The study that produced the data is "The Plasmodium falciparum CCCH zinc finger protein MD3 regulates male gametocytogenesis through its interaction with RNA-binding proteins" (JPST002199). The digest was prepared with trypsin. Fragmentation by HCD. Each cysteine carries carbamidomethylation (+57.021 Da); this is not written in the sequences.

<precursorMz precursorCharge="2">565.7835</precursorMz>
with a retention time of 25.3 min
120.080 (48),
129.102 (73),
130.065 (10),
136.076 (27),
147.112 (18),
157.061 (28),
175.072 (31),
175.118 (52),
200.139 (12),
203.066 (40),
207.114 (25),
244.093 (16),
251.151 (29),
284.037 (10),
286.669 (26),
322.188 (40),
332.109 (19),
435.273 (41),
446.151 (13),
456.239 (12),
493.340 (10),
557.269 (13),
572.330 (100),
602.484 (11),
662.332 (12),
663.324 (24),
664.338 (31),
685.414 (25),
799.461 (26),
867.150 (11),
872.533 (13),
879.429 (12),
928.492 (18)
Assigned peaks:
120.08 immonium F
175.07 a2
175.12 y1
203.07 b2
244.09 int EN
251.15 int IH
286.67 y4^2
322.19 y2
332.11 b3
435.27 y3
446.15 b4
456.24 y7-17^2
557.27 precursor-17^2
572.33 y4
685.41 y5
799.46 y6
928.49 y7
Call: SDENIHIFR
Estimated probability: 0.99
Modified residues: none
Precursor error: +0.7 ppm
Backbone bonds with an ion: 7 of 8
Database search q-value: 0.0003
Precursor neutral mass: 1129.552 Da
Residues the ladder does not order: S1-D2